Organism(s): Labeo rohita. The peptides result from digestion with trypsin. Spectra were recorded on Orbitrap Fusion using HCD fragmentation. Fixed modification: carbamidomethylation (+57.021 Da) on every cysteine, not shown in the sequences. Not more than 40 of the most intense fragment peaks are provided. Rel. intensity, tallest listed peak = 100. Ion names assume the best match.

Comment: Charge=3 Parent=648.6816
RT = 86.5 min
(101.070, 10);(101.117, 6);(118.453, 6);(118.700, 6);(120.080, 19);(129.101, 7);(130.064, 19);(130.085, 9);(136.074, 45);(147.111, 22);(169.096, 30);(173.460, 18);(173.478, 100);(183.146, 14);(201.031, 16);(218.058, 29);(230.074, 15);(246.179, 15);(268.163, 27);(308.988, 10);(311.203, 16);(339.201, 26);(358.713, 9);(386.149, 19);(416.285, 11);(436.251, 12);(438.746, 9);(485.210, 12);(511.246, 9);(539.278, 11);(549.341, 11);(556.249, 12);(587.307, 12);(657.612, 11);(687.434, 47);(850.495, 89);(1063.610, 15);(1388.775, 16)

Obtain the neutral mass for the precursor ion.
1943.023 Da; that is (m/z − 1.00728) times 3.

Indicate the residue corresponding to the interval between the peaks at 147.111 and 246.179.
Peak-to-peak difference 99.068; matches valine (V), residue mass 99.068.

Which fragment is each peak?
y1 +K at 147.111; y2 +V at 246.179; y4 +GL at 416.285; y7 +GTL at 687.434; y8 +Y at 850.495; y10 +NV at 1063.610; y13 +PID at 1388.775; b2 +GC at 218.058; b4 +PA at 386.149; b5 +V at 485.210; b6 +A at 556.249; y1-H2O at 129.101; y1-NH3 at 130.085; internal-PA at 169.096; internal-DN at 230.074; internal-PAV at 268.163; internal-PAVA at 339.201; internal-PAVAP at 436.251; internal-PIDNV at 539.278; imm. Y at 136.074

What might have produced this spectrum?
GCPAVAPIDNVYGTLGLVK
Conf.: secure, 99%
Next best: none close

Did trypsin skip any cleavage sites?
Count: 0.

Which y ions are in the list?
y1, y2, y4, y7, y8, y10 and y13.